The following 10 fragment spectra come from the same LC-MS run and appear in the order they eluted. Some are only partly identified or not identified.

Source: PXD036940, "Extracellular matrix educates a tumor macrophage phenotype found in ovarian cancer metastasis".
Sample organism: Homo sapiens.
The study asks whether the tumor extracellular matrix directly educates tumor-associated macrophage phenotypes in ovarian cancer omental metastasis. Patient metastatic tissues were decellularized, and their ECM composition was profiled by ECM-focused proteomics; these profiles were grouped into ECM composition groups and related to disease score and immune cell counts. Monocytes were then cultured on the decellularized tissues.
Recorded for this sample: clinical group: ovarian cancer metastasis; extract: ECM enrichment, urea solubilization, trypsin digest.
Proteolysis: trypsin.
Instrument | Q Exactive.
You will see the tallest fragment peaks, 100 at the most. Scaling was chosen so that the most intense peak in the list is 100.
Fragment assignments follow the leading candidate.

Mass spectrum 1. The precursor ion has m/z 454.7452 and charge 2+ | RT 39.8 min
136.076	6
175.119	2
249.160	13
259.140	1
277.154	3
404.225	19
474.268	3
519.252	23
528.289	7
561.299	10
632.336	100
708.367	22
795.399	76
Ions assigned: {"y1 +R": 175.119, "y3 +QT": 404.225, "y4 +D": 519.252, "y5 +I": 632.336, "y6 +Y": 795.399, "b2 +IY": 277.154, "a2": 249.160, "immonium Y": 136.076}
Matches:
- IYIDQTR | high
Chemical formula: C40H65N11O13 | Precursor mass error: -0.5 ppm | Explained intensity: 85% | Observed mass: 907.476 Da

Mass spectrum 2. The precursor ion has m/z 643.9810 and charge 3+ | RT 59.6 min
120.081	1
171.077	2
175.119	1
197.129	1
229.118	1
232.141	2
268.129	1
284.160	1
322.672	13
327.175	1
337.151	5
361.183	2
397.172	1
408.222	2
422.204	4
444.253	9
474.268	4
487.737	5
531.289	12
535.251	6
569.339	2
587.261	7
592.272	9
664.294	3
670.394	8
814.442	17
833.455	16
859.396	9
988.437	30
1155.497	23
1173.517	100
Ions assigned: {"y1 +R": 175.119, "y2 +G": 232.141, "y3 +E": 361.183, "y4 +L": 474.268, "y5 +G": 531.289, "y6++ +P(ox)": 322.672, "y8 +GL": 814.442, "b3 +GPP(ox)": 268.129, "b5 +GP": 422.204, "b6 +P(ox)": 535.251, "b7 +G": 592.272, "b10 +PP(ox)G": 859.396, "b11 +E": 988.437, "b13 +QG": 1173.517, "b13-H2O": 1155.497, "internal-P(ox)G": 171.077, "internal-GLP(ox)": 284.160, "internal-PP(ox)GE": 397.172}
Matches:
- GPP(ox)GPP(ox)GPP(ox)GEQGLP(ox)GLEGR | low
- GP(ox)PGPP(ox)GPP(ox)GEQGLP(ox)GLEGR | very low
Positional isomers that this scan does not fully resolve.
Observed mass: 1928.921 Da

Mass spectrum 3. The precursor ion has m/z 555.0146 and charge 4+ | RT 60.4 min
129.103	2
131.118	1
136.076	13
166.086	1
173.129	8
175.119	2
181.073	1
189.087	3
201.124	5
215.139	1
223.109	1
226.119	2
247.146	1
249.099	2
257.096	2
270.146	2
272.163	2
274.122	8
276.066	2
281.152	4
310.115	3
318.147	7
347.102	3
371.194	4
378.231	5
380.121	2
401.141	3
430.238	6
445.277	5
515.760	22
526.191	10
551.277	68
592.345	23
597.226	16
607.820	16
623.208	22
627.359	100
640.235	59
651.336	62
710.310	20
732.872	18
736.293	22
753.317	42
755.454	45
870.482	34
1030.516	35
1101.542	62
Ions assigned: {"y1 +R": 175.119, "y5": 627.359, "y6 +K": 755.454, "y6++": 378.231, "y7 +D": 870.482, "y8 +C(cam)": 1030.516, "y8++": 515.760, "y9 +A": 1101.542, "y9++": 551.277, "y10++ +I": 607.820, "y11++ +S": 651.336, "y12++ +Y": 732.872, "b1 +(carb)-H": 181.073, "b2 +E": 310.115, "b4 +SE": 526.191, "b5 +N": 640.235, "b6 +L": 753.317, "b5-NH3": 623.208, "b6-NH3": 736.293, "internal-SI-CO": 173.129, "internal-SI": 201.124, "internal-PQ": 226.119, "internal-SIA": 272.163, "internal-C(cam)D": 276.066, "internal-AC(cam)D": 347.102, "immonium Y": 136.076}
Matches:
- (carb)-HESENLYSIAC(cam)DKPQQVR | fairly high
Chemical formula: C92H145N29O33S | Precursor mass error: +0.6 ppm | Explained intensity: 85% | Observed mass: 2216.029 Da

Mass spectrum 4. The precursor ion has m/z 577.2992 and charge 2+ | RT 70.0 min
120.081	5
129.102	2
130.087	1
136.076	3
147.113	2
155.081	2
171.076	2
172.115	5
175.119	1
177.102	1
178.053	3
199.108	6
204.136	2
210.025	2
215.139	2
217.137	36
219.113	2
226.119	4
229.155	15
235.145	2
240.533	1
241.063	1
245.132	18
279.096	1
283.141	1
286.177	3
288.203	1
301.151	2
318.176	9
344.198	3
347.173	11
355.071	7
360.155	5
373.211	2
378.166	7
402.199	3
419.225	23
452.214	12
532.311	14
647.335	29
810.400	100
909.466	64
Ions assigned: {"y1 +K": 147.113, "y2 +G": 204.136, "y3 +N": 318.176, "y4 +T": 419.225, "y5 +I": 532.311, "y6 +D": 647.335, "y7 +Y": 810.400, "y8 +V": 909.466, "b2 +ML": 245.132, "b3 +V": 344.198, "y1-H2O": 129.102, "y1-NH3": 130.087, "y3-NH3": 301.151, "y4-NH3": 402.199, "a2": 217.137, "internal-IT": 215.139, "internal-YD": 279.096, "internal-VYD": 378.166, "immonium Y": 136.076}
Matches:
- MLVYDITNGK | high
Chemical formula: C51H84N12O16S | Precursor mass error: -0.9 ppm | Explained intensity: 77% | Observed mass: 1152.584 Da

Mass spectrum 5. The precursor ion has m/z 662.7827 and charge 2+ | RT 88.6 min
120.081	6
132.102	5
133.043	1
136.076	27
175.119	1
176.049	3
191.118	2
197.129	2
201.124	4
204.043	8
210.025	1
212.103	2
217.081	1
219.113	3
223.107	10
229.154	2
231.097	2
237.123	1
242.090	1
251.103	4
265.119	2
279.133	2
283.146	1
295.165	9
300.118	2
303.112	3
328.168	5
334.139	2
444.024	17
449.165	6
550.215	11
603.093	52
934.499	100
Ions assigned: {"y1 +I": 132.102, "y2 +Y": 295.165, "b2 +FA": 219.113, "b3 +D": 334.139, "b4 +D": 449.165, "b5 +T": 550.215, "a2": 191.118, "immonium F": 120.081, "immonium Y": 136.076}
Matches:
- FADDTYTESYI | fairly high
Chemical formula: C60H81N11O23 | Precursor mass error: +0.1 ppm | Explained intensity: 24% | Observed mass: 1323.551 Da

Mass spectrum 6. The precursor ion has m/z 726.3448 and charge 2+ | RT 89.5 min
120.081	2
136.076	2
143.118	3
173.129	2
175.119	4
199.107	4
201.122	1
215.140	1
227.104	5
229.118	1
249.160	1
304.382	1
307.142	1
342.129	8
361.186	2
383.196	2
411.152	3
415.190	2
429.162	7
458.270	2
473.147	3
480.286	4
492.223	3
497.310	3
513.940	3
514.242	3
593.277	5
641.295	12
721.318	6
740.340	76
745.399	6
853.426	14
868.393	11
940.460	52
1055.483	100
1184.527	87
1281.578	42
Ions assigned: {"y1 +R": 175.119, "y3 +AD": 361.186, "y4 +M": 492.223, "y5 +T": 593.277, "y6 +F": 740.340, "y7 +I": 853.426, "y8 +S": 940.460, "y9 +D": 1055.483, "y10 +E": 1184.527, "y11 +P": 1281.578, "y11++": 641.295, "a2": 143.118, "internal-SI-CO": 173.129, "internal-PE-CO": 199.107, "internal-SI": 201.122, "internal-PE": 227.104, "internal-PED": 342.129, "internal-PEDS": 429.162, "immonium F": 120.081}
Matches:
- GIPEDSIFTMADR | high
Chemical formula: C62H98N16O22S | Precursor mass error: -0.8 ppm | Explained intensity: 88% | Observed mass: 1450.675 Da

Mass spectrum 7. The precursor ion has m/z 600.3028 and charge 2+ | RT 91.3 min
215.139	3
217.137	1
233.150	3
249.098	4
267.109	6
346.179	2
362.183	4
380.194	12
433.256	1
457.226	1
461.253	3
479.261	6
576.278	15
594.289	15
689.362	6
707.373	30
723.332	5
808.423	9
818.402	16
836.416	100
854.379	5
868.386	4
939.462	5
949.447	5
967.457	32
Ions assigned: {"y2 +LT": 233.150, "b2 +EH": 267.109, "b3 +I": 380.194, "b4 +V": 479.261, "b5 +D": 594.289, "b6 +L": 707.373, "b7 +E": 836.416, "b8 +M": 967.457, "y2-H2O": 215.139, "y3-H2O": 346.179, "b2-H2O": 249.098, "b3-H2O": 362.183, "b4-H2O": 461.253, "b5-H2O": 576.278, "b6-H2O": 689.362, "b7-H2O": 818.402, "b8-H2O": 949.447, "a7": 808.423, "a8": 939.462}
Matches:
- EHIVDLEMLT | high
Chemical formula: C52H86N12O18S | Precursor mass error: +0.6 ppm | Explained intensity: 94% | Observed mass: 1198.591 Da

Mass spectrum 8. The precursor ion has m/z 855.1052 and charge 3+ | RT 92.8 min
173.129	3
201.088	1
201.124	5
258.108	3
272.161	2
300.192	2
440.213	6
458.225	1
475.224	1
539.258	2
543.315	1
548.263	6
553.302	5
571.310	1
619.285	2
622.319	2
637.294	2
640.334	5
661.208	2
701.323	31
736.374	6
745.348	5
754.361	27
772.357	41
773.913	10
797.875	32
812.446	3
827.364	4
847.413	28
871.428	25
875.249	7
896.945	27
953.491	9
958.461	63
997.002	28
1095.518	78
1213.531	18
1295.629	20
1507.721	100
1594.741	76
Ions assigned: {"y4": 475.224, "y6 +PE": 701.323, "y7 +A": 772.357, "y8 +V": 871.428, "y9 +S": 958.461, "y10 +H": 1095.518, "y10++": 548.263, "y12 +SI": 1295.629, "y14 +PD": 1507.721, "y14++": 754.361, "y15 +S": 1594.741, "y15++": 797.875, "y16++ +V": 847.413, "y17++ +V": 896.945, "y18++ +L": 953.491, "y19++ +S": 997.002, "b2 +SL": 201.124, "b3 +A": 272.161, "b5 +EG": 458.225, "b6 +L": 571.310, "y10-H2O++": 539.258, "y14-H2O++": 745.348, "b5-H2O": 440.213, "b6-H2O": 553.302, "b7-H2O": 640.334, "a2": 173.129, "a6": 543.315, "internal-AE": 201.088, "internal-AEG": 258.108, "internal-SLV": 300.192, "internal-PDSIHS": 637.294}
Matches:
- SLAEGLSLVVSPDSIHSVAPENEGR | high
Chemical formula: C109H179N31O40 | Precursor mass error: +0.5 ppm | Explained intensity: 92% | Observed mass: 2562.294 Da

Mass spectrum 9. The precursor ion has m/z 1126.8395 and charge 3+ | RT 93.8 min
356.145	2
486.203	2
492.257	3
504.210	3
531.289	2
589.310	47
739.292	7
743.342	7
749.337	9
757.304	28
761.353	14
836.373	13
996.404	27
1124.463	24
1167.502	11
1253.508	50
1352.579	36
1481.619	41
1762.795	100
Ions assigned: {"y4": 492.257, "y5 +P": 589.310, "y6 +C(cam)": 749.337, "y7 +S": 836.373, "y8 +C(cam)": 996.404, "y9 +Q": 1124.463, "y10 +E": 1253.508, "y11 +V": 1352.579, "y12 +E": 1481.619, "y15 +PAL": 1762.795, "b8": 761.353, "b8-H2O": 743.342, "internal-PEE": 356.145}
Matches:
- SGISMDVAVPEETGQDPALEVEQC(cam)SC(cam)PPGYR | fairly high
Chemical formula: C140H220N38O53S3 | Precursor mass error: +3.5 ppm | Explained intensity: 87% | Observed mass: 3377.497 Da

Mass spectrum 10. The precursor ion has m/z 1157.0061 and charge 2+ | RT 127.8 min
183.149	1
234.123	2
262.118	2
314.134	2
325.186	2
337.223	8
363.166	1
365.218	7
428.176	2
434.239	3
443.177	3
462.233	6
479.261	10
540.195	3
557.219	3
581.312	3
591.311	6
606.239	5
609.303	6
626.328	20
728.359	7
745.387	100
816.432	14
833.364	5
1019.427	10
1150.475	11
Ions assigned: {"y5": 591.311, "y7 +PG": 745.387, "b4": 428.176, "b5 +E": 557.219, "b7 +YL": 833.364, "b9 +EG": 1019.427, "b10 +M": 1150.475, "y3-H2O": 363.166, "y7-NH3": 728.359, "b5-NH3": 540.195, "internal-NF-CO": 234.123, "internal-NF": 262.118, "internal-PTD": 314.134, "internal-PIN": 325.186, "internal-PGPI": 365.218, "internal-PTDE": 443.177, "internal-PGPIN": 479.261, "internal-PTDEY": 606.239, "internal-PGPINF": 626.328}
Matches:
- NPTDEYLEGMMSEAPGPINFT | fairly high
Chemical formula: C100H149N23O36S2 | Precursor mass error: -0.0 ppm | Explained intensity: 83% | Observed mass: 2311.998 Da